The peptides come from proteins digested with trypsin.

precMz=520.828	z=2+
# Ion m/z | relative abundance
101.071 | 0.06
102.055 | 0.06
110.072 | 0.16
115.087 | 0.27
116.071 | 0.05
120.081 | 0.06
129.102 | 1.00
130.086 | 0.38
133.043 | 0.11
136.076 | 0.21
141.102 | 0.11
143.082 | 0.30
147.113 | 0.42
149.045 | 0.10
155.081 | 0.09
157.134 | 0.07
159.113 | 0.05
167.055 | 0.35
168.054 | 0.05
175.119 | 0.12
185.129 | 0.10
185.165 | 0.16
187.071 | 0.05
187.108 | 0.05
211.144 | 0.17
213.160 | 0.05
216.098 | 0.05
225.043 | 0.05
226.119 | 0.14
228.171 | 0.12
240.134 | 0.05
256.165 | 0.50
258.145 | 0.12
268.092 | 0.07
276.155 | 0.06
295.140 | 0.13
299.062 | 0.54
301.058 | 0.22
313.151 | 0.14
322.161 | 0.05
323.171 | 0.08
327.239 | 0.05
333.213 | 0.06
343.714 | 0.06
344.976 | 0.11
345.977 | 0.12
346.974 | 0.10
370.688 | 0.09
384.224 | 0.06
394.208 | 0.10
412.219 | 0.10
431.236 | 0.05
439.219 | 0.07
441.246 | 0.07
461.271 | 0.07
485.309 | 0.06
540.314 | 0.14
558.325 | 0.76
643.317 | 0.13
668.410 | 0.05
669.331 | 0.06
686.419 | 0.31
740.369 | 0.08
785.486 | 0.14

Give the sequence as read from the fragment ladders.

For the precursor at m/z 520.828 in charge state 2+, the neutral mass is 1039.641 Da.

y-ion ladder, read starting at the C-terminus, from H2O plus a proton (19.018):
y1 147.113: +128.095 = K
y3 333.213: +186.100 = perhaps S + V (order unknown)
y(n) 461.271: +128.058 = perhaps Q, or A + G (order unknown)
y(n) 558.325: +97.054 = P
y(n) 686.419: +128.094 = K
y(n) 785.486: +99.067 = V
Delta (MH+ - last y): 255.16 = perhaps R + V (order unknown)

Reading the b ions from the N-terminus, with a proton (1.007) as the start:
b2 143.082: +142.075 = perhaps A + A
b3 256.165: +113.083 = L/I

The steps fix <142.075>LVKP<128.058><186.100>K, where a mass stands for residues that they leave open. Any L could be I.

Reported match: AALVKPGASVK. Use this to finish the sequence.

- AA: calculated 142.074, observed 142.075
- GA: calculated 128.059, observed 128.058
- SV: calculated 186.100, observed 186.100
The peptide's calculated mass is 1039.639 Da.

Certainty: 99%
Peak labels: a2 115.087, y1-H2O 129.102, y1-NH3 130.086, b2 143.082, y1 147.113, internal GAS 216.098, internal PGA 226.119, a3 228.171, internal ASV-H2O 240.134, b3 256.165, internal ASV 258.145, internal PGAS 313.151, y3 333.213, y7++ 343.714, internal PGASV 412.219, y5 461.271, y10++ 485.309, y6-H2O 540.314, y6 558.325, y7-H2O 668.410, y7 686.419, y8 785.486